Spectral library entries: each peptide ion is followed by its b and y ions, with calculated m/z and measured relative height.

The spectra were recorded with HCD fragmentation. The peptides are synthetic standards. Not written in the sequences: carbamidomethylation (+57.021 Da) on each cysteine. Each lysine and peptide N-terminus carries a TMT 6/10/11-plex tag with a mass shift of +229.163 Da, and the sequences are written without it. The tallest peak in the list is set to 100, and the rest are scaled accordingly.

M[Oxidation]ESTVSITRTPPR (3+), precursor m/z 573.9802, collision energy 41
175.119  100 y1
185.116  2 y3^2
272.172  15 y2
313.690  11 y5^2
364.214  8 y6^2
369.224  84 y3
377.206  7 b1
420.756  12 y7^2
464.272  7 y8^2
470.272  54 y4
506.248  13 b2
513.806  28 y9^2
564.330  35 y10^2
593.280  9 b3
607.846  55 y11^2
625.834  4 b9^2
672.367  54 y12^2
694.328  28 b4
727.421  18 y6
773.411  2 b12^2
793.396  7 b5
840.505  2 y7
880.428  9 b6
927.537  8 y8
1026.605  2 y9
1343.728  4 y12

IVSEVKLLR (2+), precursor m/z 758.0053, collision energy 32
175.119  48 y1
343.254  57 b1
442.323  31 b2
529.355  11 b3
557.865  6 b6^2
586.882  8 y8^2
658.397  20 b4
670.950  28 b8^2
857.613  26 y5
986.656  12 y6
1073.688  49 y7
1114.724  12 b6
1172.756  100 y8
1227.808  10 b7
1340.892  44 b8

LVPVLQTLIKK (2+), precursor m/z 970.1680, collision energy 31
343.254  39 b1
376.276  9 y1
442.323  100 b2
530.878  1 y5^2
594.908  1 y6^2
638.444  10 b4
651.450  3 y7^2
733.534  12 y2
749.510  40 y9^2
751.528  9 b5
782.534  9 b10^2
799.044  16 y10^2
846.618  8 y3
879.586  6 b6
959.702  5 y4
980.634  4 b7
1060.749  10 y5
1093.718  5 b8
1188.808  13 y6
1206.802  5 b9
1301.892  9 y7
1400.960  2 y8
1498.013  76 y9
1564.060  3 b10
1597.082  9 y10

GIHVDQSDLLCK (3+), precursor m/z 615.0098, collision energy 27
268.657  5 y2^2
269.171  7 b3^2
318.705  5 b4^2
325.199  5 y3^2
376.219  19 b5^2
376.276  21 y1
400.276  2 b2
440.248  21 b6^2
483.764  12 b7^2
536.306  77 y2
541.277  100 b8^2
597.819  58 b9^2
636.403  7 b4
649.390  37 y3
654.361  16 b10^2
751.430  5 b5
762.474  9 y4
877.501  7 y5
879.489  2 b6
964.534  7 y6

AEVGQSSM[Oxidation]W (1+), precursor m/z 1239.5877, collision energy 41
205.097  2 y1
301.207  41 b1
352.133  2 y2
430.250  100 b2
529.318  23 b3
586.340  27 b4
714.398  22 b5
801.430  10 b6
888.462  3 b7

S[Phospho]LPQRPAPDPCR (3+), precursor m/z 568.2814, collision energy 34
175.119  13 y1
322.645  2 y5^2
397.169  5 b1
432.202  100 y3
446.236  8 b5^2
510.253  2 b2
530.281  5 b7^2
597.296  7 y10^2
636.321  50 b9^2
644.282  4 y5
653.838  3 y11^2
735.364  2 b4
812.372  10 y7

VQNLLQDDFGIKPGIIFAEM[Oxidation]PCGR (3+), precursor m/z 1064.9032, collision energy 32
175.119  8 y1
329.239  28 b1
457.297  16 b2
489.224  16 y4
571.340  12 b3
636.259  8 y5
684.424  16 b4
797.508  16 b5
860.957  12 y13^2
915.530  100 b12^2
925.567  8 b6
983.407  4 y8
992.567  4 b14^2
1019.544  28 y16^2
1040.594  20 b7
1049.109  12 b15^2
1077.058  12 y17^2
1096.491  4 y9
1105.651  8 b16^2
1155.621  24 b8
1214.704  4 b18^2
1279.225  12 b19^2
1359.711  4 b10
1363.650  16 y12
1472.795  4 b11

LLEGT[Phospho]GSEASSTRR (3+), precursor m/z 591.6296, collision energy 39
166.114  3 y2^2
175.119  85 y1
216.638  4 y3^2
260.154  8 y4^2
303.670  14 y5^2
331.220  4 y2
339.188  100 y6^2
343.254  51 b1
403.709  14 y7^2
447.225  10 y8^2
456.338  40 b2
475.736  52 y9^2
519.300  9 y4
585.381  45 b3
606.332  13 y5
642.402  17 b4
677.369  10 y6
806.411  2 y7
950.465  1 y9

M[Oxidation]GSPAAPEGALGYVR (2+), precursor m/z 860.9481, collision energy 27
175.119  52 y1
274.187  7 y2
377.206  49 b1
434.227  16 b2
494.272  13 y4
521.259  100 b3
600.822  4 y12^2
607.356  8 y5
689.349  25 b5
735.415  60 y7
760.386  73 b6
864.457  3 y8
961.510  66 y9
986.481  23 b8
1032.547  17 y10
1103.584  4 y11
1114.540  7 b10
1200.637  77 y12
1284.646  5 b12
1287.669  4 y13
1344.691  29 y14
1447.709  3 b13
1546.777  4 b14

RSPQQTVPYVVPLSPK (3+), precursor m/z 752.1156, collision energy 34
237.168  4 y2^2
280.684  2 y3^2
376.276  14 y1
385.752  18 y5^2
413.740  4 b5^2
435.287  4 y6^2
464.264  27 b6^2
473.328  70 y2
513.798  55 b7^2
560.361  43 y3
562.325  20 b8^2
643.856  65 b9^2
673.445  12 y4
693.391  74 b10^2
698.415  1 b4
742.925  43 b11^2
770.497  100 y5
791.451  1 b12^2
847.993  1 b13^2
869.566  10 y6
891.522  1 y14^2
927.521  3 b6
968.634  2 y7
1026.589  13 b7
1228.750  5 y9
1286.705  3 b9
1385.774  3 b10
1484.842  5 b11

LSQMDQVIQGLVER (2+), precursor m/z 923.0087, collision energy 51
175.119  92 y1
304.162  10 y2
343.254  73 b1
403.230  8 y3
430.286  50 b2
516.314  3 y4
558.345  68 b3
573.336  10 y5
689.385  20 b4
701.394  4 y6
804.412  100 b5
814.478  4 y7
913.547  2 y8
932.471  38 b6
1031.539  6 b7
1041.605  6 y9
1156.632  1 y10

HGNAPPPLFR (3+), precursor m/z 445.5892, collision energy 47
175.119  56 y1
184.118  87 b1^2
212.629  19 b2^2
266.666  10 y4^2
269.650  100 b3^2
305.169  46 b4^2
315.192  7 y5^2
322.187  15 y2
353.695  1 b5^2
367.229  54 b1
402.222  8 b6^2
424.251  46 b2
435.271  13 y3
532.324  70 y4
538.294  96 b3
609.331  20 b4
629.377  44 y5
726.430  8 y6

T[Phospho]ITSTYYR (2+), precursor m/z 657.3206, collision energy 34
175.119  100 y1
338.182  14 y2
411.184  47 b1
501.246  11 y3
524.268  4 b2
602.293  14 y4
625.316  3 b3
689.325  21 y5
712.348  1 b4
790.373  41 y6
813.396  2 b5
903.457  37 y7
976.459  3 b6
1139.522  3 b7

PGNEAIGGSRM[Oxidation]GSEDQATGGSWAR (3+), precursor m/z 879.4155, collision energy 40
175.119  75 y1
246.156  10 y2
384.244  10 b2
432.235  12 y3
498.287  13 b3
519.267  7 y4
576.289  7 y5
584.817  10 b10^2
627.330  42 b4
633.310  31 y6
698.367  68 b5
734.358  27 y7
805.395  28 y8
811.451  34 b6
852.396  31 b15^2
868.473  20 b7
916.426  33 b16^2
925.494  12 b8
933.454  100 y9
1012.526  18 b9
1048.481  29 y10
1177.523  16 y11
1321.577  31 y13